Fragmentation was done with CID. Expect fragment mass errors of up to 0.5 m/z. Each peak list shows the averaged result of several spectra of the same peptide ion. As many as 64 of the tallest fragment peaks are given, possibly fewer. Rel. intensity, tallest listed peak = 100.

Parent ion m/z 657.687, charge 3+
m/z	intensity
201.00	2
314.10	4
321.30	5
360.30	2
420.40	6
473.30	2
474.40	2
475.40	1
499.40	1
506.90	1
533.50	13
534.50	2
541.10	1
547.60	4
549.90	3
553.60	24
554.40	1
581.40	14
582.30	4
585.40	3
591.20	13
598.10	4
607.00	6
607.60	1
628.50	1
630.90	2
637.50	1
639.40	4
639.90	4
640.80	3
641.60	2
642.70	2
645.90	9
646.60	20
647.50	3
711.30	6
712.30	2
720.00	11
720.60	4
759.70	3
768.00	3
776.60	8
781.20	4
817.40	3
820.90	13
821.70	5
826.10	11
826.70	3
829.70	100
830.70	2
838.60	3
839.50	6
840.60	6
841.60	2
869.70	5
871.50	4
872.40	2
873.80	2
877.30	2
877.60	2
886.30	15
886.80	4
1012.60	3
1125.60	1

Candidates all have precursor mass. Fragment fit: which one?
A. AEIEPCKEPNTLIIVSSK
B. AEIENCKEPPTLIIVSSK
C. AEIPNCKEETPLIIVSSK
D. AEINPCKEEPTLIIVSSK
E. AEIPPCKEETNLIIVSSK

E; AEIPPCKEETNLIIVSSK. Totals of matched b and y ions: 15 for A, 14 for B, 16 for C, 15 for D and 18 for E.

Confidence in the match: 99%
Ions assigned: y3 (321.30) | y4 (420.40) | y5 (533.50) | y5 isotope (534.50) | b10(2+) (549.90) | y15(3+) (553.60) | y16(3+) (591.20) | b11(2+) (607.00) | y6 (646.60) | y6 isotope (647.50) | b13(2+) (720.00) | y7 (759.70) | b14(2+) (776.60) | y14(2+) (781.20) | y15-H2O(2+) or y15-NH3(2+) (820.90) | b15(2+) (826.10) | y15(2+) (829.70) | a8 (840.60) | b16(2+) (869.70) | y8 (873.80) | y16(2+) (886.30)